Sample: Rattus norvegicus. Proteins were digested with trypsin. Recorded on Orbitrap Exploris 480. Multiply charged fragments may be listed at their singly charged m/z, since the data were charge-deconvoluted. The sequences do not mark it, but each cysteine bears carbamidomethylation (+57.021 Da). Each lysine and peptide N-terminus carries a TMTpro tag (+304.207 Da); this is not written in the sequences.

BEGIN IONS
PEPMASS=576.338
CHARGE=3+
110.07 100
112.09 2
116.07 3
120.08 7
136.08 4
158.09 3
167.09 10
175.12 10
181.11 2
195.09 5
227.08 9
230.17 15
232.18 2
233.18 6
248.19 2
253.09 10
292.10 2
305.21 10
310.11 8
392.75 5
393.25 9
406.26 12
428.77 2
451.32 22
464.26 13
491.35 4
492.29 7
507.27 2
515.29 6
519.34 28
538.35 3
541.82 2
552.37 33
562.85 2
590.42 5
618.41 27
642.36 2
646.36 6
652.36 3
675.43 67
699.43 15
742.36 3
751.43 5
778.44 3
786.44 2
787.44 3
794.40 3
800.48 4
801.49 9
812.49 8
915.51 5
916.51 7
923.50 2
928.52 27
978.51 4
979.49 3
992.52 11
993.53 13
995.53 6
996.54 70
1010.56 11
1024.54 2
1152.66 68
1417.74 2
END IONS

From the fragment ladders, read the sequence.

In neutral form, the 3+ precursor at m/z 576.338 has a mass of 1725.992 Da.

y ladder as read from the C-terminus, with water plus a proton (19.018) as the base:
y1 451.32: +432.30 = K(+304.21)
y2 552.37: +101.05 = T
y3 699.43: +147.06 = F
y4 800.48: +101.05 = T
y5 915.51: +115.03 = D
Delta (MH+ - last y): 811.49 = an unassigned stretch

b ladder as read from the N-terminus, with a proton (1.007) as the base:
b1 406.26: +405.25 = T with the terminal +304.21
b2 519.34: +113.08 = L/I
b3 618.41: +99.07 = V
b4 675.43: +57.02 = G
b5 812.49: +137.06 = H

The match is the peptide TLVGHDTFTK. Its calculated mass is 1725.991 Da. Caveat: nothing in these steps tells L from I.

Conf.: firm
Assignments: 110.07 [immonium H] | 120.08 [immonium F] | 167.09 [GH-CO internal] | 195.09 [GH internal] | 253.09 [HD internal] | 305.21 [whole tag] | 310.11 [GHD internal] | 406.26 [b1] | 451.32 [y1] | 464.26 [b6²⁺] | 491.35 [a2] | 519.34 [b2] | 552.37 [y2] | 590.42 [a3] | 618.41 [b3] | 675.43 [b4] | 699.43 [y3] | 800.48 [y4] | 812.49 [b5] | 915.51 [y5] | 1010.56 [b7-H2O]